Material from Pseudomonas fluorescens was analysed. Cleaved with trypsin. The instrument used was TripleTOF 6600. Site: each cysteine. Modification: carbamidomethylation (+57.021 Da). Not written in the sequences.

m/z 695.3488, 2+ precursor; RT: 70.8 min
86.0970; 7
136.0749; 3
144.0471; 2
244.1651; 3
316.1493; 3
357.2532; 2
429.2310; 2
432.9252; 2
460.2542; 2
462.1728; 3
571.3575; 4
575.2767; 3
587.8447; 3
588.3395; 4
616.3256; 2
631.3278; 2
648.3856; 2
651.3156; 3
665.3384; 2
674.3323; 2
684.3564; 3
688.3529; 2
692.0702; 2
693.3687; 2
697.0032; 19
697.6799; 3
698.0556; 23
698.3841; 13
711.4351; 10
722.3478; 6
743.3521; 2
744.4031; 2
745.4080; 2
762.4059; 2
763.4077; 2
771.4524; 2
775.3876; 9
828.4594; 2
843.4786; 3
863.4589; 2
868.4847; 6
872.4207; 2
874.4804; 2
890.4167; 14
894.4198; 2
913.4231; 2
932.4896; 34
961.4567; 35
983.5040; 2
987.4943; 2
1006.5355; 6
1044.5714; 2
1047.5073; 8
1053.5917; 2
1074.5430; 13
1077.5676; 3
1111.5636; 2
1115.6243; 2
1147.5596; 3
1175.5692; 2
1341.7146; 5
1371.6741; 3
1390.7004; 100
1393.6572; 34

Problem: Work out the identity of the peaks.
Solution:
L/I immonium	86.10
b3	316.15
b4	429.23
y4	460.25
y5	575.28
y6	688.35
y7	775.39
y8-H2O	872.42
y8	890.42
y9	961.46
y10	1074.54

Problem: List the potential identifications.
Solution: SDILADSLDGVER (confidence 0.99)